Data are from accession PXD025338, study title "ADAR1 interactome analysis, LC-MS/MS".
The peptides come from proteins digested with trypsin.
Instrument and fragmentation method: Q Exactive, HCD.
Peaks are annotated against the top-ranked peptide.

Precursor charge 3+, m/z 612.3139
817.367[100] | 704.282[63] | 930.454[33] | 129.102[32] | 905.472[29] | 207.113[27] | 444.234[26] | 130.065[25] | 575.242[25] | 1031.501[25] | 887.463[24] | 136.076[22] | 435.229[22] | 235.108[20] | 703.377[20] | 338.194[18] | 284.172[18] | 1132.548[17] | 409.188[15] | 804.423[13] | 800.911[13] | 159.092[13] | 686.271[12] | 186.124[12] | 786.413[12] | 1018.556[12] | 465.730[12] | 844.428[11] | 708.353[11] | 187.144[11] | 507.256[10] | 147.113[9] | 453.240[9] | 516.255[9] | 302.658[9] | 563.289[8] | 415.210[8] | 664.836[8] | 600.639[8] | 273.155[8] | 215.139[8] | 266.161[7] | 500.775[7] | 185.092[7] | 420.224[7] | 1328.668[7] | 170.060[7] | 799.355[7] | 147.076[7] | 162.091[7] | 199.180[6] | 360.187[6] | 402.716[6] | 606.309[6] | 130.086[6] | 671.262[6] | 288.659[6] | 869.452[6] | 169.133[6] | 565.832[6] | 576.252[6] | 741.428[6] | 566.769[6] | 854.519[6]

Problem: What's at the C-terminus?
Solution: The residue is lysine (K).

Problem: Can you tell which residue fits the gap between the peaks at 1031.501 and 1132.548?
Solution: A residue mass of 101.048, that of threonine (T), matches the observed gap of 101.047.

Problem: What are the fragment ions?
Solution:
  147.113 y1+
  284.172 y2+
  415.210 y3+
  575.242 y4+
  704.282 y5+
  817.367 y6+
  409.188 y6++
  930.454 y7+
  465.730 y7++
  1031.501 y8+
  516.255 y8++
  1132.548 y9+
  1328.668 y11+
  664.836 y11++
  708.353 y12++
  800.911 y14++
  844.428 y15++
  563.289 y15+++
  235.108 b2+
  420.224 b4+
  507.256 b5+
  302.658 b6++
  703.377 b7+
  804.423 b8+
  402.716 b8++
  905.472 b9+
  453.240 b9++
  1018.556 b10+
  129.102 y1-H2O+
  130.086 y1-NH3+
  266.161 y2-H2O+
  686.271 y5-H2O+
  799.355 y6-H2O+
  786.413 b8-H2O+
  887.463 b9-H2O+
  444.234 b9-H2O++
  500.775 b10-H2O++
  207.113 a2+
  606.309 p-H2O+++
  185.092 internal SP
  186.124 internal GK
  187.144 internal TL-CO
  215.139 internal TL
  273.155 internal SGK
  360.187 internal SGKS

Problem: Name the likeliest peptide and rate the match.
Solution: FSGKSPVTTLLEC(+57.02)MHK (high, 99%)